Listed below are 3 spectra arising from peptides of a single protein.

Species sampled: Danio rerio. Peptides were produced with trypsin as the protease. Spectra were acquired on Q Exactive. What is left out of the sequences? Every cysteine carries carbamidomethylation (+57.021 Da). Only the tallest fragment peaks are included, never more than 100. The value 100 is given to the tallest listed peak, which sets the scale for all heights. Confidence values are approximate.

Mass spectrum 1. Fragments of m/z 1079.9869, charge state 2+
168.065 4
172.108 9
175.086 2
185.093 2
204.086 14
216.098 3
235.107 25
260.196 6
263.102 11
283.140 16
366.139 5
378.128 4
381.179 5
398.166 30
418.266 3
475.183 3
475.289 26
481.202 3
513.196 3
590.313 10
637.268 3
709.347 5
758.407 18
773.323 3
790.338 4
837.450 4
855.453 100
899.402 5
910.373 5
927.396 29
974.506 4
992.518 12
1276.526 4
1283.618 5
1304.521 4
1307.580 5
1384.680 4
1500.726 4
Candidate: DFDPGQDTYQHPPADGSALK
ID confidence: 99%
Identified fragments: 260.196: y_2; 418.266: y_4; 475.289: y_5; 590.313: y_6; 758.407: y_8; 855.453: y_9; 992.518: y_10; 1283.618: y_12; 1384.680: y_13; 263.102: b_2; 378.128: b_3; 475.183: b_4; 1304.521: b_11; 837.450: y_9-H2O; 974.506: y_10-H2O; 235.107: a_2; 1276.526: a_11; 216.098: int GSA; 283.140: int PGQ; 381.179: int PPAD; 398.166: int DPGQ

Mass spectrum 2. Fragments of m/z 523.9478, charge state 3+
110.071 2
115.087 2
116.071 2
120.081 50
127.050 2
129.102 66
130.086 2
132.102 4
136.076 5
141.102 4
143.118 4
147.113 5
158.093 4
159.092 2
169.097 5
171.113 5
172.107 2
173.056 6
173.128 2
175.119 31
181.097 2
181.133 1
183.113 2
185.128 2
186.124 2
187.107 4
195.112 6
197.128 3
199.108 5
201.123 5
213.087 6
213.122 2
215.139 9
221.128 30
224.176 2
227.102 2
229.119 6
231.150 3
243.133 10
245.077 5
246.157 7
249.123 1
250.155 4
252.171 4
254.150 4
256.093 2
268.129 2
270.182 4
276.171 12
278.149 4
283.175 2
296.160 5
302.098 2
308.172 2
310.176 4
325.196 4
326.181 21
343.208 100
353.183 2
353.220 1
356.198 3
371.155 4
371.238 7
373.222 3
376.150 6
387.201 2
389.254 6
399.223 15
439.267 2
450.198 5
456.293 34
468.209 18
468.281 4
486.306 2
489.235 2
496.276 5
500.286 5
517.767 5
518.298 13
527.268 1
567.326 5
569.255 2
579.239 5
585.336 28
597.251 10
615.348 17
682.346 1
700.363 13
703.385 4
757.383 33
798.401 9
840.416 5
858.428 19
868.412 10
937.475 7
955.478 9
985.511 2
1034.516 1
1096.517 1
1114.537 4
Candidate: FKLEPPTGDELPAR
ID confidence: 99%
Identified fragments: 175.119: y_1; 246.157: y_2; 343.208: y_3; 172.107: y_3++; 456.293: y_4; 585.336: y_5; 700.363: y_6; 757.383: y_7; 858.428: y_8; 955.478: y_9; 276.171: b_2; 389.254: b_3; 518.298: b_4; 615.348: b_5; 985.511: b_9; 1114.537: b_10; 158.093: y_1-NH3; 325.196: y_3-H2O; 326.181: y_3-NH3; 439.267: y_4-NH3; 567.326: y_5-H2O; 682.346: y_6-H2O; 840.416: y_8-H2O; 937.475: y_9-H2O; 1034.516: y_10-H2O; 517.767: y_10-H2O++; 371.238: b_3-H2O; 186.124: b_3-H2O++; 500.286: b_4-H2O; 1096.517: b_10-H2O; 141.102: int PA-CO; 169.097: int PA; 171.113: int PT-CO; 173.056: int GD; 181.097: int PT-H2O; 195.112: int PP; 199.108: int PT; 215.139: int LE-CO; 227.102: int EP; 243.133: int LE; 245.077: int DE; 278.149: int PPT-H2O; 296.160: int PPT; 302.098: int GDE; 353.183: int PPTG; 371.155: int PTGD; 468.209: int PPTGD; 468.281: int KLEP; 597.251: int PPTGDE; 120.081: imm F

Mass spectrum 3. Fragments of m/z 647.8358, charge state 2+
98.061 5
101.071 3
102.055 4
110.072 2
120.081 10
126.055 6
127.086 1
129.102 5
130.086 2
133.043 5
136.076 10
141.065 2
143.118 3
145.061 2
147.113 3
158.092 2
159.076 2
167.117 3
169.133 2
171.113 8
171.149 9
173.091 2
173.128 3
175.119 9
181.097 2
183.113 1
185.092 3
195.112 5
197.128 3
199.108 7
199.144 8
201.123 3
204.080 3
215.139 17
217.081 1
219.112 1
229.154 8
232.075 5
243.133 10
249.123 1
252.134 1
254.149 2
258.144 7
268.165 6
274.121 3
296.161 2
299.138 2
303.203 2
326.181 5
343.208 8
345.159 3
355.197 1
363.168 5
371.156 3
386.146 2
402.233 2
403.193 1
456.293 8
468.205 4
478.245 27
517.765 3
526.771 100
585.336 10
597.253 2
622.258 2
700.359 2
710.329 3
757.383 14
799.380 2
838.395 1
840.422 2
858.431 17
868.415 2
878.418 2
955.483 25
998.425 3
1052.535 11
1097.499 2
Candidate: LEPPTGDELPAR
ID confidence: 99%
Identified fragments: 175.119: y_1; 343.208: y_3; 456.293: y_4; 585.336: y_5; 700.359: y_6; 757.383: y_7; 858.431: y_8; 955.483: y_9; 478.245: y_9++; 1052.535: y_10; 526.771: y_10++; 243.133: b_2; 710.329: b_7; 158.092: y_1-NH3; 326.181: y_3-NH3; 840.422: y_8-H2O; 517.765: y_10-H2O++; 215.139: a_2; 141.065: int TG-H2O; 159.076: int TG; 167.117: int PP-CO; 171.113: int PT-CO; 181.097: int PT-H2O; 195.112: int PP; 199.108: int PT; 296.161: int PPT; 371.156: int PTGD; 468.205: int PPTGD; 597.253: int PPTGDE; 102.055: imm E

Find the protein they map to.
Aconitate hydratase, mitochondrial (aco2, Q6PEI6).

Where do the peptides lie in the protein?
FKLEPPTGDELPAR (524-537), LEPPTGDELPAR (526-537), DFDPGQDTYQHPPADGSALK (538-557).

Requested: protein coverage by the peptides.
34 out of 782 residues (4%).